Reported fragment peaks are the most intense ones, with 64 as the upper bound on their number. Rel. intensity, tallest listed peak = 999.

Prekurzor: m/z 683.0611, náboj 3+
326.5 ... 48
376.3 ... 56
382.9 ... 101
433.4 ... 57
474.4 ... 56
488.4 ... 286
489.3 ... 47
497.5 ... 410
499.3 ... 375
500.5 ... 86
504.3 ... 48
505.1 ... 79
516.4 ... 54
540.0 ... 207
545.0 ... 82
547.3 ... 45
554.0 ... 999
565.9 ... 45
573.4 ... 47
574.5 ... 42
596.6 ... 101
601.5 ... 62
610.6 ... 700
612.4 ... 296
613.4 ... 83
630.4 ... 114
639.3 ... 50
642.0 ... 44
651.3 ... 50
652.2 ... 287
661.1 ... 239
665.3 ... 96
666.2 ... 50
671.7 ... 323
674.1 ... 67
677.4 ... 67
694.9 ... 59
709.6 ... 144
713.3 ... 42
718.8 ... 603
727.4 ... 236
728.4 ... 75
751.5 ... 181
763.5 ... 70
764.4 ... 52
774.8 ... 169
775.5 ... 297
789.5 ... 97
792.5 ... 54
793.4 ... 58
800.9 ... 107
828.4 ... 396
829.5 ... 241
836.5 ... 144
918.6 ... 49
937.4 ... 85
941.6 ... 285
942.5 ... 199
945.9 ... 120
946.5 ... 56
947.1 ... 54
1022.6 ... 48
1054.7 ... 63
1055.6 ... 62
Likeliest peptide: [TMT6plex]-HHFLTQLLTDLPNLR
Confidence: 0.99
Modifications: a TMT 6/10/11-plex tag on the N-terminus; Calculated monoisotopic mass: 2046.1577 Da; Cleavages seen: 11 of 14; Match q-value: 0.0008; Precursor neutral mass: 2046.161 Da
Fragment ions:
326.5 ... 48 "unassigned"
376.3 ... 56 "unassigned"
382.9 ... 101 "b4²⁺"
433.4 ... 57 "b5²⁺"
474.4 ... 56 "unassigned"
488.4 ... 286 "unassigned"
489.3 ... 47 "unassigned"
497.5 ... 410 "b6²⁺"
499.3 ... 375 "y4"
500.5 ... 86 "y4+i"
504.3 ... 48 "b2"
505.1 ... 79 "unassigned"
516.4 ... 54 "unassigned"
540.0 ... 207 "unassigned"
545.0 ... 82 "b7-H2O²⁺"
547.3 ... 45 "unassigned"
554.0 ... 999 "b7²⁺"
565.9 ... 45 "unassigned"
573.4 ... 47 "unassigned"
574.5 ... 42 "unassigned"
596.6 ... 101 "unassigned"
601.5 ... 62 "unassigned"
610.6 ... 700 "b8²⁺"
612.4 ... 296 "y5"
613.4 ... 83 "y5+i"
630.4 ... 114 "unassigned"
639.3 ... 50 "unassigned"
642.0 ... 44 "unassigned"
651.3 ... 50 "b3"
652.2 ... 287 "unassigned"
661.1 ... 239 "b9²⁺"
665.3 ... 96 "unassigned"
666.2 ... 50 "unassigned"
671.7 ... 323 "unassigned"
674.1 ... 67 "unassigned"
677.4 ... 67 "unassigned"
694.9 ... 59 "unassigned"
709.6 ... 144 "b10-H2O²⁺"
713.3 ... 42 "unassigned"
718.8 ... 603 "b10²⁺"
727.4 ... 236 "y6"
728.4 ... 75 "y6+i"
751.5 ... 181 "unassigned"
763.5 ... 70 "y13-H2O²⁺"
764.4 ... 52 "unassigned"
774.8 ... 169 "b11²⁺"
775.5 ... 297 "unassigned"
789.5 ... 97 "unassigned"
792.5 ... 54 "unassigned"
793.4 ... 58 "unassigned"
800.9 ... 107 "unassigned"
828.4 ... 396 "y7"
829.5 ... 241 "y7+i"
836.5 ... 144 "unassigned"
918.6 ... 49 "unassigned"
937.4 ... 85 "b14²⁺"
941.6 ... 285 "y8"
942.5 ... 199 "y8+i"
945.9 ... 120 "unassigned"
946.5 ... 56 "unassigned"
947.1 ... 54 "unassigned"
1022.6 ... 48 "unassigned"
1054.7 ... 63 "y9"
1055.6 ... 62 "unassigned"

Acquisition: The specimen is from Paratrimastix pyriformis. The sample: material: cells; tmt channels: differential centrifugation subcellular fractions (LOPIT). The digestion used trypsin. The spectra come from Orbitrap Fusion, and fragmentation was by CID. Low-resolution MS/MS; allow 0.5 m/z on fragment masses.